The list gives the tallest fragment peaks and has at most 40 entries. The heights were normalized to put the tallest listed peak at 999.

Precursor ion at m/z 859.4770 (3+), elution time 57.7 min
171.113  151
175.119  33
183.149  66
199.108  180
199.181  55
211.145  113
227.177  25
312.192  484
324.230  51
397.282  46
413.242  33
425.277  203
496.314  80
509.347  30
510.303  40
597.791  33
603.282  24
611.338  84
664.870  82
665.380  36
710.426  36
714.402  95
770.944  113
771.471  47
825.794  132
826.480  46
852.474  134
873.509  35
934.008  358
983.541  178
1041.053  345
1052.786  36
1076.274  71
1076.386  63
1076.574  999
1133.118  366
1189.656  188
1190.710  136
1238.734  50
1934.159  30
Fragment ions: {"171.113": "a2", "175.119": "y1", "183.149": "PL-CO internal", "199.108": "b2", "199.181": "LI-CO internal", "211.145": "PL internal", "227.177": "LI internal", "312.192": "b3", "324.230": "PLI internal", "397.282": "a4", "413.242": "LIAD internal", "425.277": "b4", "496.314": "b5", "611.338": "b6", "664.870": "y13²⁺", "714.402": "y14²⁺", "770.944": "y15²⁺", "825.794": "y23³⁺", "852.474": "y16²⁺", "934.008": "y17²⁺", "983.541": "y18²⁺", "1041.053": "y19²⁺", "1076.574": "y20²⁺", "1133.118": "y21²⁺", "1189.656": "y22²⁺"}
Leading candidate: TPLIADVYYIVGGTSPREGVVITR
Confidence: 90%
Mods: none | Formula: C117H190N30O35 | Calculated mass: 2575.4010 Da | Precursor error: +3.2 ppm | Bond coverage: 12 of 23 | Protein: N-acylethanolamine-hydrolyzing acid amidase (NAAA, Q02083) | Residues: 240-263 | Organism: Homo sapiens | Measured neutral mass: 2575.409 Da | Residues the ladder does not order: G12-T23

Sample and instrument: The material is from Homo sapiens. The peptides result from digestion with trypsin. The technique used to fragment the peptides was HCD.